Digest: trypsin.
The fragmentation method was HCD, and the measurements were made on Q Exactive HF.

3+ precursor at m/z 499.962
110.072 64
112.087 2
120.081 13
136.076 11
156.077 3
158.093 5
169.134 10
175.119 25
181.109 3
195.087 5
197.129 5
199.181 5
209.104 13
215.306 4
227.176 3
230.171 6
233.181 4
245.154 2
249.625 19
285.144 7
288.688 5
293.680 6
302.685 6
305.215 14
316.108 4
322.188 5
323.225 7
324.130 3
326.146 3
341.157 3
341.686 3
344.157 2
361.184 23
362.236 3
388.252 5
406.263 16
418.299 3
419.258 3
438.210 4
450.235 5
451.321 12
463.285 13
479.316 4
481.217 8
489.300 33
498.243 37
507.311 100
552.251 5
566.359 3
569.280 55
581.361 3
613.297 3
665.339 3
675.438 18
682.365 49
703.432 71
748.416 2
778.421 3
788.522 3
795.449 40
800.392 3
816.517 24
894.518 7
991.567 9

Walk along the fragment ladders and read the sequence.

The precursor sits at m/z 499.962 with charge 3+, so the neutral mass is 1496.864 Da.

y ladder, read from the C-terminal end, beginning with water plus a proton (19.018):
y1 175.119: +156.101 = R
y? 361.184: +186.065 = possibly W, or A + D, or E + G (order not shown)
y? 498.243: +137.059 = H
y? 569.280: +71.037 = A
y? 682.365: +113.085 = L/I
y? 795.449: +113.084 = L/I
y? 894.518: +99.069 = V
y? 991.567: +97.049 = P
From the last y ion to the whole peptide (MH+): 506.30 = possibly A + M, or T + T, after taking off the terminal +304.21 (order not shown)

Here is the b series, read from the N-terminus and starting from a proton (1.007):
b1 406.263: +405.256 = T with the terminal +304.21
b2 507.311: +101.048 = T
b4 703.432: +196.121 = possibly P + V (order not shown)
b5 816.517: +113.085 = L/I

Partial sequence: [+304.2071]-TTPVLLAH<186.065>R. Mass does not tell L from I, so L stands for either.

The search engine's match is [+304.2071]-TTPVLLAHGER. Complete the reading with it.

186.065 = GE (calculated 186.064)
Total: 1496.864 Da calculated, 1496.864 Da from the precursor.

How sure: almost certain, 99%
Peak annotations: y1 (175.12); y3 (361.18); y4 (498.24); y4++ (249.63); y5 (569.28); y5++ (285.14); y6 (682.37); y6++ (341.69); y7 (795.45); y8 (894.52); y9 (991.57); b1 (406.26); b2 (507.31); b4 (703.43); b5 (816.52); y1-NH3 (158.09); y3-NH3 (344.16); y4-NH3 (481.22); y5-NH3 (552.25); y6-NH3 (665.34); y7-NH3 (778.42); b2-H2O (489.30); a2 (479.32); a4 (675.44); a5 (788.52); internal PV-CO (169.13); internal AH-CO (181.11); internal HG (195.09); internal PV (197.13); internal LL-CO (199.18); internal AH (209.10); internal LL (227.18); internal LAH (322.19); internal HGE (324.13); imm. H (110.07); imm. R-NH3 (112.09); whole tag (305.22)